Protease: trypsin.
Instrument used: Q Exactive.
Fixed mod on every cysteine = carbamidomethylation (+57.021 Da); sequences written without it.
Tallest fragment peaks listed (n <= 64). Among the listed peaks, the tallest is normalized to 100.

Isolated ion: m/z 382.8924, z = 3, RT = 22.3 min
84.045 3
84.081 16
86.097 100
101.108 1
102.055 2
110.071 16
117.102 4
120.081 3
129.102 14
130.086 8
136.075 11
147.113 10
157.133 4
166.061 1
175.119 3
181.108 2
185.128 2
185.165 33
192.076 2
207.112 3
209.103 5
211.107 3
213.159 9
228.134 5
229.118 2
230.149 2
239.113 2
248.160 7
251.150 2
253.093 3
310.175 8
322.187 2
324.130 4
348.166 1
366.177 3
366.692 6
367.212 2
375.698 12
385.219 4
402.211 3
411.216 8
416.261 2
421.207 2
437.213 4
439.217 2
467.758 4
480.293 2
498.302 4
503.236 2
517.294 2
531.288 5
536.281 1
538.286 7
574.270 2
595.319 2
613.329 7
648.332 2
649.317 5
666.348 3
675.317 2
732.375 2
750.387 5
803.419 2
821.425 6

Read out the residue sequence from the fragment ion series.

Precursor m/z 382.8924 at 3+ works out to 1145.655 Da neutral mass.

y ladder as read from the C-terminus, with water plus a proton (19.018) as the base:
y1 147.113: +128.095 = K
y2 248.160: +101.047 = T
y3 385.219: +137.059 = H
y4 498.302: +113.083 = L/I
y5 613.329: +115.027 = D
y6 750.387: +137.058 = H
y7 821.425: +71.038 = A
From the last y ion to the intact peptide (MH+): 325.24 = a gap of unknown composition

Result: (325.24 Da)AHDLHTK, incomplete where a mass is shown. I and L are not distinguished.

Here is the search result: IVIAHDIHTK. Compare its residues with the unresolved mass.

325.24 = IVI (calculated 325.237)
The whole peptide comes to 1145.656 Da, against 1145.655 measured.

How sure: confident, 99%
Assigned peaks: 86.097 -> L/I immonium, 185.165 -> a2, 84.081 -> K-17 immonium, 110.071 -> H immonium, 129.102 -> y1-18, 375.698 -> y6^2, 147.113 -> y1, 213.159 -> b2, 411.216 -> y7^2, 130.086 -> y1-17, 248.160 -> y2, 613.329 -> y5, 821.425 -> y7, 366.692 -> y6-18^2, 209.103 -> int AH, 750.387 -> y6, 467.758 -> y8^2, 157.133 -> int IA-28, 385.219 -> y3, 498.302 -> y4, 437.213 -> int IAHD, 324.130 -> int AHD, 366.177 -> int HDI, 402.211 -> y7-18^2, 253.093 -> int HD, 230.149 -> y2-18, 503.236 -> int HDIH, 251.150 -> int IH, 229.118 -> int DI, 322.187 -> int IAH, 480.293 -> y4-18, 595.319 -> y5-18, 181.108 -> int AH-28, 517.294 -> y9^2, 239.113 -> int HT, 367.212 -> y3-18, 185.128 -> int IA, 803.419 -> y7-18, 732.375 -> y6-18, 101.108 -> K immonium